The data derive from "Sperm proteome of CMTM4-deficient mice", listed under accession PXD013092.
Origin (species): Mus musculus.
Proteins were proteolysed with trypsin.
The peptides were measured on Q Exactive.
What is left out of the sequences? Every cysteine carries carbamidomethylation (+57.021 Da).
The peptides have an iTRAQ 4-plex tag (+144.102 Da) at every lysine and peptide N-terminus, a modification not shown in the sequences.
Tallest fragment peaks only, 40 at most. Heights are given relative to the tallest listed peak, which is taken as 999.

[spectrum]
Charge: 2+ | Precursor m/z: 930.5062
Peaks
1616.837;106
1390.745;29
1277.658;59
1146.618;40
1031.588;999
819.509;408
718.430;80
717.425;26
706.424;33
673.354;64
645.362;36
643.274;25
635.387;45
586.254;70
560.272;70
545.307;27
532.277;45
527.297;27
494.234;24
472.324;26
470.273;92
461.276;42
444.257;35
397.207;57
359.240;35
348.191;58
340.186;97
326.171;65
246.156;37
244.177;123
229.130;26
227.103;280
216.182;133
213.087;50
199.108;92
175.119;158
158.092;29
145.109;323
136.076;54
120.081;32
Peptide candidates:
- VPEIMDPDLAYLIAR 99%
Modifications: only the fixed ones; Molecular formula: C82[13C]3H138N19[15N]O24S; Explained intensity: 91%; Measured neutral mass: 1858.998 Da; Residues whose order the peaks leave open: P2-E3, P7-D8
Identified fragments: 175.119 (y1), 246.156 (y2), 359.240 (y3), 472.324 (y4), 635.387 (y5), 706.424 (y6), 819.509 (y7), 1031.588 (y9), 1146.618 (y10), 1277.658 (y11), 1390.745 (y12), 1616.837 (y14), 244.177 (b1), 470.273 (b3), 158.092 (y1-NH3), 229.130 (y2-NH3), 216.182 (a1), 199.108 (int. PE-CO), 213.087 (int. DP), 227.103 (int. PE), 326.171 (int. PDL), 340.186 (int. PEI), 348.191 (int. LAY), 397.207 (int. PDLA), 461.276 (int. LAYL), 560.272 (int. PDLAY), 586.254 (int. PEIMD), 673.354 (int. PDLAYL), 136.076 (imm(Y)), 145.109 (whole tag)